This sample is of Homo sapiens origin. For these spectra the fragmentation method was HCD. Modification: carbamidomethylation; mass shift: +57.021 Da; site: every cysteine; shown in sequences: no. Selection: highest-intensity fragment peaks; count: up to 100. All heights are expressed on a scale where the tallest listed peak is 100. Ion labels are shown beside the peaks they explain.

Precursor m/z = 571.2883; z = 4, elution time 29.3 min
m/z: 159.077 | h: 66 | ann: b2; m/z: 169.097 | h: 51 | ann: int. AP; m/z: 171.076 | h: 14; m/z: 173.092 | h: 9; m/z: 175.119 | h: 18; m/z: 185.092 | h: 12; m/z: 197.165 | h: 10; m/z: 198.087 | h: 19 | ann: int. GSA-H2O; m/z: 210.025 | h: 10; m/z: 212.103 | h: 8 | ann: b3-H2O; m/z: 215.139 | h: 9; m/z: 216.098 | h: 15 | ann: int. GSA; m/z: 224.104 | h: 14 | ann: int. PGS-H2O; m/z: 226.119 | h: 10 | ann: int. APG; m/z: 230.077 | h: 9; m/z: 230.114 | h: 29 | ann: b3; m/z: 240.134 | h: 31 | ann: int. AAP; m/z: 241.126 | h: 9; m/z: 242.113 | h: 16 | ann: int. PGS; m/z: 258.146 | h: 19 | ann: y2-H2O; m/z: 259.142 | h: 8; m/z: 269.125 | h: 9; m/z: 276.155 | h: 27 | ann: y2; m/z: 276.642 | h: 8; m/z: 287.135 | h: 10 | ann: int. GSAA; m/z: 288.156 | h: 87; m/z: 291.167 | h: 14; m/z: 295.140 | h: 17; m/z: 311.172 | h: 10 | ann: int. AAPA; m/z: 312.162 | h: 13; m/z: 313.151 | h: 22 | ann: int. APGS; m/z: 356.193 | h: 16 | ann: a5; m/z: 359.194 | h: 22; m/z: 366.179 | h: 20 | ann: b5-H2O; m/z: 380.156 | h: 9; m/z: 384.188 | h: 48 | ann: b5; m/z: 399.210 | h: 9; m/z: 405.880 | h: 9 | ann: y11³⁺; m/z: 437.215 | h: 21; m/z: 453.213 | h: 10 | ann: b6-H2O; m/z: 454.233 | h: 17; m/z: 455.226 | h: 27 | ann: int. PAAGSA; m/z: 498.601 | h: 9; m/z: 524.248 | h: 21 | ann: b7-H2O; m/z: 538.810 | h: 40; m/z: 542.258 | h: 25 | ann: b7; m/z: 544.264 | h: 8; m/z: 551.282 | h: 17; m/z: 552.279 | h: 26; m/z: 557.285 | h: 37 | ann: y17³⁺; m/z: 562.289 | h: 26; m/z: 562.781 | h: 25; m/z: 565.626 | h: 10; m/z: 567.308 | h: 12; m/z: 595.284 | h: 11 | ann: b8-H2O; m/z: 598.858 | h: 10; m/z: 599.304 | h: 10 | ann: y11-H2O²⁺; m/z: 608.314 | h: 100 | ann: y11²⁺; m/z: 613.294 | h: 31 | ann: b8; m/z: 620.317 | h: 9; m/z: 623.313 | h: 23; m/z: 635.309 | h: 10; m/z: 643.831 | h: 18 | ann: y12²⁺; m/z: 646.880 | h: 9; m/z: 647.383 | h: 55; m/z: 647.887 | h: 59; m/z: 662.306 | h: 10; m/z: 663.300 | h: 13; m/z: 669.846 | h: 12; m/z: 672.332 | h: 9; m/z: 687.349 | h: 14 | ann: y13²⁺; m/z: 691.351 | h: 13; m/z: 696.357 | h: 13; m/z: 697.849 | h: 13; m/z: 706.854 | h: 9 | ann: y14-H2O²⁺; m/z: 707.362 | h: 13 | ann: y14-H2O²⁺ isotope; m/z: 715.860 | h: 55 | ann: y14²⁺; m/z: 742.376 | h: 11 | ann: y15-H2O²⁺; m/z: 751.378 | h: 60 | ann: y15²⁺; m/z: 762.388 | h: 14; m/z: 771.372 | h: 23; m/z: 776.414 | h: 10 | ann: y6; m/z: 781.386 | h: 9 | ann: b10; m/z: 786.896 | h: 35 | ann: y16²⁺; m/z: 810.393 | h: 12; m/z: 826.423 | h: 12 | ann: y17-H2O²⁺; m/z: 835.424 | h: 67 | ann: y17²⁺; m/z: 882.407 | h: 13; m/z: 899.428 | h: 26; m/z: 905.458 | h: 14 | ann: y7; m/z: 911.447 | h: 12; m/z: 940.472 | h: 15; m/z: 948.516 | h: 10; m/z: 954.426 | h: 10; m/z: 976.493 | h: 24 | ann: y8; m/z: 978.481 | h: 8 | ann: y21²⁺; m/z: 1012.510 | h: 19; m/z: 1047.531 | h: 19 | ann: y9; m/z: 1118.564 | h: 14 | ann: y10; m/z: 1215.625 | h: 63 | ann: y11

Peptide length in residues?
Number of residues: 25.

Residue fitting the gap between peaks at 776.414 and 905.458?
Spacing 129.044 -> glutamate (E), residue mass 129.043.

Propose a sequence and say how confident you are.
SAAPGSAAPAAGSAPAAAEEKKDEK
Certainty: secure

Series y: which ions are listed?
y2, y6, y7, y8, y9, y10, y11, y12, y13, y14, y15, y16, y17 and y21.

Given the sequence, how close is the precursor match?
Referenced to the computed m/z of 571.2869, the error is +2.4 ppm.

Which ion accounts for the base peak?
Ion y11²⁺ is the peak at m/z 608.314: the last 11 residues (PAAAEEKKDEK), charge 2+.

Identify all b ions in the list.
b2, b3, b5, b7, b8 and b10.